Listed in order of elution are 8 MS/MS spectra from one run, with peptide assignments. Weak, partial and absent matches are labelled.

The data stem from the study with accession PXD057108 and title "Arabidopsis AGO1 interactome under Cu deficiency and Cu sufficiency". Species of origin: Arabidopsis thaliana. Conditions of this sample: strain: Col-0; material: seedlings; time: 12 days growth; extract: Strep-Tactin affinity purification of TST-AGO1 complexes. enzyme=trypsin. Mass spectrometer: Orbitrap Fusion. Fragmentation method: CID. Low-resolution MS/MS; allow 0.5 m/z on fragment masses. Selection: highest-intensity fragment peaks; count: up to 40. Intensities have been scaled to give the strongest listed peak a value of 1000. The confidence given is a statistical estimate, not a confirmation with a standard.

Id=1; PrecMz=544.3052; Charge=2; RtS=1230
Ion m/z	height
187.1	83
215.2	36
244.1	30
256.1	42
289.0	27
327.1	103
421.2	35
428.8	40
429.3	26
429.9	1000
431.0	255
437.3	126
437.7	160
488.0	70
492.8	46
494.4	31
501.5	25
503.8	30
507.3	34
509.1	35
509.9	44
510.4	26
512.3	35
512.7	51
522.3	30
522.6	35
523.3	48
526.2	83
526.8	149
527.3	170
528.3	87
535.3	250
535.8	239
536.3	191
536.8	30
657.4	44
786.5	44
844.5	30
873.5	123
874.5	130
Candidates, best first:
1. TLSESKPTPK 0.55
Peak annotations: {"a2": 187.1, "b2": 215.2, "y2": 244.1, "y8(2+)": 437.3, "precursor-H2O(2+)": 535.3, "y6": 657.4, "y7": 786.5, "b8": 844.5, "y8": 873.5}

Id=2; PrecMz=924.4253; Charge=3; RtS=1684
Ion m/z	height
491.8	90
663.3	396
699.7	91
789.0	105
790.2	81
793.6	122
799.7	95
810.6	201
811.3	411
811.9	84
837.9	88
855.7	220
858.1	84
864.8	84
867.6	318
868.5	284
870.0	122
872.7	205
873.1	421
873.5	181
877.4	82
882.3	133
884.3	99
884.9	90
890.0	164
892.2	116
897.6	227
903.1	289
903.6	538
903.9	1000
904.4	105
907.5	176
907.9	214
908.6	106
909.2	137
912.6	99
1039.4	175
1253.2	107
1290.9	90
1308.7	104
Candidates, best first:
1. IRPAGSREDM[+15.9949]TFGAEESKDESGETR 0.60
Peak annotations: {"b9(2+)": 491.8, "b8": 867.6, "b16(2+)": 882.3}

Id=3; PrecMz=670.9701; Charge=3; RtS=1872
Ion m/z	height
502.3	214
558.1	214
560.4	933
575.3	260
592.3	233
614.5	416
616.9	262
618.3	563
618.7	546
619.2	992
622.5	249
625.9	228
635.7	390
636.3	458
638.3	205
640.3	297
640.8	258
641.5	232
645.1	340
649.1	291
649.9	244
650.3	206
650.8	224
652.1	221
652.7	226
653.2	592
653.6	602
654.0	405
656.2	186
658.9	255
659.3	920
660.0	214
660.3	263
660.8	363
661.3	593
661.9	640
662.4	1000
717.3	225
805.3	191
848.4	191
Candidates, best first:
1. IM[+15.9949]NDKDEESKMVMPGDR 0.40
2. IMNDKDEESKM[+15.9949]VMPGDR 0.35
3. IMNDKDEESKMVM[+15.9949]PGDR 0.15
The doubt is over which residue is modified.
Peak annotations, taking the likeliest candidate: {"y5 or y10(2+)": 575.3, "b5": 618.3, "y7": 805.3}

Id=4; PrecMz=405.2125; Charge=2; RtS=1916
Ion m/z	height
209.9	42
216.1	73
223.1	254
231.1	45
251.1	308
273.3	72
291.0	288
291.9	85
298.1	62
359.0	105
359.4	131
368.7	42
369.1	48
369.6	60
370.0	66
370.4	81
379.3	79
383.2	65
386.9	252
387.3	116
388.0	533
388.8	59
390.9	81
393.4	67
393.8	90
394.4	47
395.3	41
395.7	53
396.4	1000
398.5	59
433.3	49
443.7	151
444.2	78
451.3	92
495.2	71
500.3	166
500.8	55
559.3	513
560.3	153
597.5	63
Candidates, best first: unassigned

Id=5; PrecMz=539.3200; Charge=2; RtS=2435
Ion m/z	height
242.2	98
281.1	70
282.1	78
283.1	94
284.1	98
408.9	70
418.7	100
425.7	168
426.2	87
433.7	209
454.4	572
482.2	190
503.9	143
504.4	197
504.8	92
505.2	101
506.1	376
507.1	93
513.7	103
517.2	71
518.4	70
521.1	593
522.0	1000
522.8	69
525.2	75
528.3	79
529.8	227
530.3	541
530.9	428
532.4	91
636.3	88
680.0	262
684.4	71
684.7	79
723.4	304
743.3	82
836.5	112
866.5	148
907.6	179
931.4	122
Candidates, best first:
1. AVAIVSKFDK 0.90
Modified residues: none; Formula: C50H84N12O14; Cleavages seen: 5 of 9; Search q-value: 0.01
Peak annotations: {"b3": 242.2, "b8(2+)": 408.9, "y7(2+)": 418.7, "b5 or y8(2+)": 454.4, "y9(2+)": 503.9, "precursor-H2O(2+)": 530.3, "y6": 723.4, "y7": 836.5, "y8": 907.6}

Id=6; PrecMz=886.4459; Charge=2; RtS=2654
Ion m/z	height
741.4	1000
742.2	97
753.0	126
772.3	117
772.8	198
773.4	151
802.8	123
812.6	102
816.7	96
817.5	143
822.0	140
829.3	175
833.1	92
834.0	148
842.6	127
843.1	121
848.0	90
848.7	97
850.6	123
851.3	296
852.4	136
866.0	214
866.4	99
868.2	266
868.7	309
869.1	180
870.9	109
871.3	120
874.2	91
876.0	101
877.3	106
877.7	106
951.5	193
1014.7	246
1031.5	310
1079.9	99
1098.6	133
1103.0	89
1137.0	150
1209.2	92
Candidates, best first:
1. LNNQGFM[+15.9949]PLPPPSSTR 0.90
Modified residues: oxidation on M7; Formula: C77H122N22O24S; Cleavages seen: 3 of 15; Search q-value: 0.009
Peak annotations: {"y7": 741.4, "precursor-H2O(2+)": 877.3, "y9": 951.5, "b9": 1031.5, "y10": 1098.6}

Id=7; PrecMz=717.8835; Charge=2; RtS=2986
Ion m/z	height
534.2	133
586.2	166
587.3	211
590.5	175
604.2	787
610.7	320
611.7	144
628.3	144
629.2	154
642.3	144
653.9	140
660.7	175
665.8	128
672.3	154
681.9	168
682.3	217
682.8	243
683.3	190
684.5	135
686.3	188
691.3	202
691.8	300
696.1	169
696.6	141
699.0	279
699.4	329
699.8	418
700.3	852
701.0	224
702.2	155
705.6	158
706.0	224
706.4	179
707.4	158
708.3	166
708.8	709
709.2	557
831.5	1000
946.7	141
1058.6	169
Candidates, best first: unknown

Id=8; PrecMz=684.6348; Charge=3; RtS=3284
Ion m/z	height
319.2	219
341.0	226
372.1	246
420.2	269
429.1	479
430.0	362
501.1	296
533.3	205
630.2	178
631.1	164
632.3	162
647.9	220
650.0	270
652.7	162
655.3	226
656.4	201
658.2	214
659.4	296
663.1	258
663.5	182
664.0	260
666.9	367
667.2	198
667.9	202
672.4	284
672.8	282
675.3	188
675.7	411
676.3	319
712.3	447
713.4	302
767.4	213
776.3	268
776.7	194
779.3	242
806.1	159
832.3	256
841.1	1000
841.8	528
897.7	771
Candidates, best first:
1. [+42.0106]-SEIEEEEEEGSASAITGSR 0.90
Modified residues: acetylation on the N-terminus; Formula: C81H130N22O40; Cleavages seen: 7 of 18; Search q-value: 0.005
Peak annotations: {"y3": 319.2, "b3": 372.1, "y4": 420.2, "b4": 501.1, "y5": 533.3, "b5": 630.2, "b12-H2O(2+)": 672.4, "y14(2+)": 712.3, "y15(2+)": 776.3, "y16(2+)": 841.1, "y17(2+)": 897.7}